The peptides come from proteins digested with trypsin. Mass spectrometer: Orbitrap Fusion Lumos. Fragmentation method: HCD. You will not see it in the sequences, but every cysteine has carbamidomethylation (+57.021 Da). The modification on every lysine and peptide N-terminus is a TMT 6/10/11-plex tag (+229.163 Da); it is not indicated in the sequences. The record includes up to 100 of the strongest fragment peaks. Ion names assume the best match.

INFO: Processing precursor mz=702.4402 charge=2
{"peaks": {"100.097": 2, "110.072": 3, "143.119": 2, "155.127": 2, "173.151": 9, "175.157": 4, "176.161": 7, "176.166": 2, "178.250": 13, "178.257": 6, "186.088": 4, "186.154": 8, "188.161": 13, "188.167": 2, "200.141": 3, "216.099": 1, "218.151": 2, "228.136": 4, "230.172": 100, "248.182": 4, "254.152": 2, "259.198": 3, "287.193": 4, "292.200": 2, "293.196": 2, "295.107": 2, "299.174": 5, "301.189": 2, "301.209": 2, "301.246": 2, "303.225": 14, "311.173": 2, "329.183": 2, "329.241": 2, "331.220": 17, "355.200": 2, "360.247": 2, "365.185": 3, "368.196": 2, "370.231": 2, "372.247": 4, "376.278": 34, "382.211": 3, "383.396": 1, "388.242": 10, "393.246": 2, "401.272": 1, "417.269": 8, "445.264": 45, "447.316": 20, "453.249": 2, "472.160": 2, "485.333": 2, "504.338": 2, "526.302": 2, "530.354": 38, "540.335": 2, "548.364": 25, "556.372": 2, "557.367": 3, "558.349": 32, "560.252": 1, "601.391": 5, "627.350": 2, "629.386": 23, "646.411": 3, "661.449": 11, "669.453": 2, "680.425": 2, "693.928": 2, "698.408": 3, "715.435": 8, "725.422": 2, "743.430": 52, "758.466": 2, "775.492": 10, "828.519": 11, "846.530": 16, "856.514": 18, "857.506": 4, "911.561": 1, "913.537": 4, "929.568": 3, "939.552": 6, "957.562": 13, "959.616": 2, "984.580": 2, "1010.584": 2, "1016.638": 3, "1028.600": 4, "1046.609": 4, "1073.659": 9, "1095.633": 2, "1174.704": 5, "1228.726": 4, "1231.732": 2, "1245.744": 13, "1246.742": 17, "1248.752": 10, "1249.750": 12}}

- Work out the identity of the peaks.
  376.278: y1 +K, 447.316: y2 +A, 548.364: y3 +T, 661.449: y4 +L, 775.492: y5 +N, 846.530: y6 +A, 959.616: y7 +I, 1016.638: y8 +G, 1073.659: y9 +G, 331.220: b1 +T, 388.242: b2 +G, 445.264: b3 +G, 558.349: b4 +I, 629.386: b5 +A, 743.430: b6 +N, 856.514: b7 +L, 957.562: b8 +T, 1028.600: b9 +A, 530.354: y3-18, 758.466: y5-17, 828.519: y6-18, 370.231: b2-18, 540.335: b4-18, 725.422: b6-18, 939.552: b8-18, 1010.584: b9-18, 303.225: a1, 360.247: a2, 417.269: a3, 601.391: a5, 715.435: a6, 929.568: a8, 693.928: precursor-17(2+), 186.088: internal-AN, 200.141: internal-NL-28, 228.136: internal-NL, 299.174: internal-IAN, 311.173: internal-NLT-18, 329.183: internal-NLT, 230.172: cleaved tag

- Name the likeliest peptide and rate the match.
  * TGGIANLTAK [99%]

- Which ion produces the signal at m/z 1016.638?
  The signal at m/z 1016.638 is annotated y8: the last 8 residues (GIANLTAK), charge 1+.

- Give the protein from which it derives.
  Tyrosine--tRNA ligase (tyrS, B8G0N6), residues 325 to 334.

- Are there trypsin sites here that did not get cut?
  Count: 0.